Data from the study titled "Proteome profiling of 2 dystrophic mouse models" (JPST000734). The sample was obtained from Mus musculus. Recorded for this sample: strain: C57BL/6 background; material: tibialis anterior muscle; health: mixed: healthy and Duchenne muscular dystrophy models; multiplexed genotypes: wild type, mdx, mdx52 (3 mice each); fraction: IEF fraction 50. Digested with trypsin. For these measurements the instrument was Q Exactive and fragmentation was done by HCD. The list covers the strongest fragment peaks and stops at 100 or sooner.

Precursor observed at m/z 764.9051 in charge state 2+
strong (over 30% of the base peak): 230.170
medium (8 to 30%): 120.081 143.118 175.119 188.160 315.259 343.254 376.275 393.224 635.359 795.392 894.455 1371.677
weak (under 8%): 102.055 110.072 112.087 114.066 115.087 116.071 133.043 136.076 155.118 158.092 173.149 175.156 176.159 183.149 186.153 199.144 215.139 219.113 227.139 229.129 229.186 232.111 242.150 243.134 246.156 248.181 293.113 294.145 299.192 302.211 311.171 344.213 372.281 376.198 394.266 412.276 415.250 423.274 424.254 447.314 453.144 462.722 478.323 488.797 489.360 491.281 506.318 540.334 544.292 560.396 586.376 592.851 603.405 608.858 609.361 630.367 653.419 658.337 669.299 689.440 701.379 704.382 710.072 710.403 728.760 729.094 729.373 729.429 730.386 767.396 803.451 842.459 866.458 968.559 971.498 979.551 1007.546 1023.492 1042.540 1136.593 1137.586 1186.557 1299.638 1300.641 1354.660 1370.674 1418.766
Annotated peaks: 175.119 = y1+ | 246.156 = y2+ | 393.224 = y3+ | 1023.492 = y8+ | 1186.557 = y9+ | 343.254 = b1+ | 506.318 = b2+ | 635.359 = b3+ | 795.392 = b4+ | 894.455 = b5+ | 1007.546 = b6+ | 1136.593 = b7+ | 158.092 = y1-NH3+ | 229.129 = y2-NH3+ | 376.198 = y3-NH3+ | 315.259 = a1+ | 478.323 = a2+ | 767.396 = a4+ | 979.551 = a6+ | 453.144 = int. YEC(+57.02) | 102.055 = imm. E | 112.087 = imm. R-NH3 | 120.081 = imm. F | 133.043 = imm. C(cam) | 136.076 = imm. Y | 230.170 = tag ion
Potential peptides:
1) (+229.16)-LYEC(+57.02)VLEFAR 99%
Calculated mass: 1527.7958 Da
Precursor error: -0.1 ppm
Organism: Mus musculus
Neutral mass: 1527.796 Da
Residues whose order the peaks leave open: none